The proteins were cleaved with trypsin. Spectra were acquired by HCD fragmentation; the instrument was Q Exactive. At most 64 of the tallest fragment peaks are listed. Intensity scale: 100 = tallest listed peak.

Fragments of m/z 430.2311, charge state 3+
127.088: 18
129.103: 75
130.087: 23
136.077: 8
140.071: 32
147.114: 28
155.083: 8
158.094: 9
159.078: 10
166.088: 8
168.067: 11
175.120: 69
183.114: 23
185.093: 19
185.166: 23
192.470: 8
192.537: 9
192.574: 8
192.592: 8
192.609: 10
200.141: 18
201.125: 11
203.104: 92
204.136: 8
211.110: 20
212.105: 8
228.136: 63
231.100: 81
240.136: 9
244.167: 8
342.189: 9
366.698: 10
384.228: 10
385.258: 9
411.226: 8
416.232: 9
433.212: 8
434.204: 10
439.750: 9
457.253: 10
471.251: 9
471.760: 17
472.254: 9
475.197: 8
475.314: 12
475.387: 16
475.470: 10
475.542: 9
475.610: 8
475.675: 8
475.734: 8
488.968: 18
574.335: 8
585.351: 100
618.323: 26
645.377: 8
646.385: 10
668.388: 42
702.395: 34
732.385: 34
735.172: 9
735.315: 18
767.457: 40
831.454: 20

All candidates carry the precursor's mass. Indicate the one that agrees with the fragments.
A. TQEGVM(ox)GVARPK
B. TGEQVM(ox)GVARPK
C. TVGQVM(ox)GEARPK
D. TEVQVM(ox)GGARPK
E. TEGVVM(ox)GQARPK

D, which is TEVQVM(ox)GGARPK.

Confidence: near certain
Ions assigned: 147.114: y1, 244.167: y2, 585.351: y6, 732.385: y7, 366.698: y7++, 831.454: y8, 416.232: y8++, 231.100: b2, 129.103: y1-H2O, 130.087: y1-NH3, 668.388: y7-CH4SO, 767.457: y8-CH4SO, 203.104: a2, 342.189: int GGAR